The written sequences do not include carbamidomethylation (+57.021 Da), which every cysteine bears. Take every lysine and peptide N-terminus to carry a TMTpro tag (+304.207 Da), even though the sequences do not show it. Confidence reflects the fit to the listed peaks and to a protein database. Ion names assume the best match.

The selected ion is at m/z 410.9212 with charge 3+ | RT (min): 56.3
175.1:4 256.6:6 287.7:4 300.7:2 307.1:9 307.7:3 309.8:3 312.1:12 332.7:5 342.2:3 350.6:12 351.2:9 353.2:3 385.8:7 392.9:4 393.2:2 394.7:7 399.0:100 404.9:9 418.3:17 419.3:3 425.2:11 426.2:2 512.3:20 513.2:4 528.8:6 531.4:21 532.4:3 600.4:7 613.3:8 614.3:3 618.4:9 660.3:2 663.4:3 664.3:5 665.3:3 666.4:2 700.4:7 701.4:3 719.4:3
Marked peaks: y1 = 175.1, y2 = 312.1, y3 = 425.2, y4 = 512.3, y4²⁺ = 256.6, y5 = 613.3, y5²⁺ = 307.1, y6 = 700.4, y6²⁺ = 350.6, b1 = 418.3, b2 = 531.4, b3 = 618.4, b4 = 719.4, b7²⁺ = 528.8, y7-NH3²⁺ = 399.0, b3-H2O = 600.4, precursor-H2O³⁺ = 404.9, b1 M+1 = 419.3, y3 M+1 = 426.2, y4 M+1 = 513.2, b2 M+1 = 532.4, y5 M+1 = 614.3, y6 M+1 = 701.4
Interpretation: LLSTSIHR
Confidence: 99%
PTMs: only the fixed ones; Molecular formula: C48[13C]7H96N14[15N]2O15; Calculated monoisotopic mass: 1229.7417 Da; Explained intensity: 81%; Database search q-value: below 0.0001; Precursor neutral mass: 1229.742 Da; Residues whose order the peaks leave open: none

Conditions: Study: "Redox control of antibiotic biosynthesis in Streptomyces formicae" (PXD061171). In terms of species, the sample is from Streptomyces formicae. Digestion was done with trypsin. Fragment spectra were generated by CID and measured on Orbitrap Eclipse. Fragment m/z values are accurate only to about 0.5.